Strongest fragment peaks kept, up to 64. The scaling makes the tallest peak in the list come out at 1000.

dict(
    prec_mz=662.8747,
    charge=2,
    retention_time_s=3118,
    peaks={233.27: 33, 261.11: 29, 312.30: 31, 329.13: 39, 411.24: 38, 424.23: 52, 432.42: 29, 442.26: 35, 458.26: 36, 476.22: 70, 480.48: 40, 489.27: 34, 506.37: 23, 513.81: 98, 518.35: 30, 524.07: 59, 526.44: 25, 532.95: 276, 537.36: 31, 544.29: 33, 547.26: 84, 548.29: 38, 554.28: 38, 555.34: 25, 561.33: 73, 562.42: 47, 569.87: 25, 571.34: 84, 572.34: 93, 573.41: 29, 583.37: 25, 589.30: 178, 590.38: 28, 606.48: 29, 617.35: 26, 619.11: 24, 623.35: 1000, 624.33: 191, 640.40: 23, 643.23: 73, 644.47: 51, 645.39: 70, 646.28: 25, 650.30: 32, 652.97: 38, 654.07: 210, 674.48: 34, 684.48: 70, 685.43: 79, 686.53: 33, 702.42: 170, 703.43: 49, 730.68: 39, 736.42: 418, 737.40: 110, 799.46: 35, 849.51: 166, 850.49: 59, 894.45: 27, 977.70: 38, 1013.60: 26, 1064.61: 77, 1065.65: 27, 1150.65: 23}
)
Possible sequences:
#1 LFSQIIPDVHR (prob. 0.99)
Elemental formula: C61H97N17O16
Calculated mass: 1323.7299 Da
Mass error: +3.7 ppm
Matched intensity: 74%
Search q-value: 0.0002
Protein: Pyridine nucleotide-disulfide oxidoreductase (BAE30_14305, A0A1E7YSF5)
Location: 137-147
Taxon: Acidithiobacillus caldus
Order not shown by the fragments: L1-F2
Identified fragments:
623.35 y5
736.42 y6
532.95 y9^2+
654.07 prec-18^2+
624.33 y5 13C
589.30 b5
702.42 b6
849.51 y7
737.40 y6 13C
572.34 b5-17
571.34 b5-18
685.43 b6-17
1064.61 y9
561.33 a5
684.48 b6-18
476.22 b4
850.49 y7 13C
703.43 b6 13C
977.70 y8
411.24 y3
458.26 b4-18
799.46 b7
674.48 a6
489.27 y8^2+
686.53 b6-17 13C
573.41 b5-17 13C
261.11 b2
590.38 b5 13C
1065.65 y9 13C
1013.60 b9
1150.65 b10

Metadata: The sample under study is from Acidithiobacillus caldus. Sample conditions: strain: DSM 8584; genome: GCF_000175575.2; setting: axenic continuous culture, 38 °C; medium: Mackintosh basal salt medium with 5 mM potassium tetrathionate, pH 2.0. enzyme=trypsin. Fragment spectra were generated by CID and measured on LTQ Orbitrap Elite. Fragment tolerance: 0.5 m/z.